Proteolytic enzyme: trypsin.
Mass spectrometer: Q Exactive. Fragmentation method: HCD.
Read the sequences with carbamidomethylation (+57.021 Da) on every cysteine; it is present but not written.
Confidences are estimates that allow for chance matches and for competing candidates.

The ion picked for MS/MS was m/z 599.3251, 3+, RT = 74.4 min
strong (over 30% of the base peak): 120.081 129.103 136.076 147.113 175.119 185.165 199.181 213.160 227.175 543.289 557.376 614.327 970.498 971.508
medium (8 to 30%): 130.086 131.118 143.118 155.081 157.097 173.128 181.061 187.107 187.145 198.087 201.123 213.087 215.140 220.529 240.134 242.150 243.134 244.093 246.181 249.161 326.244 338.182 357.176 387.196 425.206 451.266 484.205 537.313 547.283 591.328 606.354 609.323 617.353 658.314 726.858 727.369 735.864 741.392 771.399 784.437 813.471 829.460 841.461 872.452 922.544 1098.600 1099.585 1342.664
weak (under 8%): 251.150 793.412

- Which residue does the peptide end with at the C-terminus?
  Arginine (R)

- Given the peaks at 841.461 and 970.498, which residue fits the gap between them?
  The gap amounts to 129.037; the matching residue is glutamate (E) at residue mass 129.043.

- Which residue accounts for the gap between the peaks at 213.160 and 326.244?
  The distance between the peaks is 113.084, which fits the residue mass of leucine or isoleucine (L/I), 113.084.

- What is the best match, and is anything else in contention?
  VLIQDEKENLYIYR [firm]

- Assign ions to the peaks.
  175.119 → y1 +R
338.182 → y2 +Y
451.266 → y3 +I
614.327 → y4 +Y
841.461 → y6 +NL
970.498 → y7 +E
1098.600 → y8 +K
1342.664 → y10 +DE
735.864 → y11^2 +Q
213.160 → b2 +VL
326.244 → b3 +I
726.858 → y11-H2O^2
185.165 → a2
357.176 → IQD internal
136.076 → imm(Y)

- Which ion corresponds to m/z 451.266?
  The signal at m/z 451.266 is annotated y3: the last 3 residues (IYR), charge 1+.

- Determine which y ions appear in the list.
  y1, y2, y3, y4, y6, y7, y8, y10 and y11.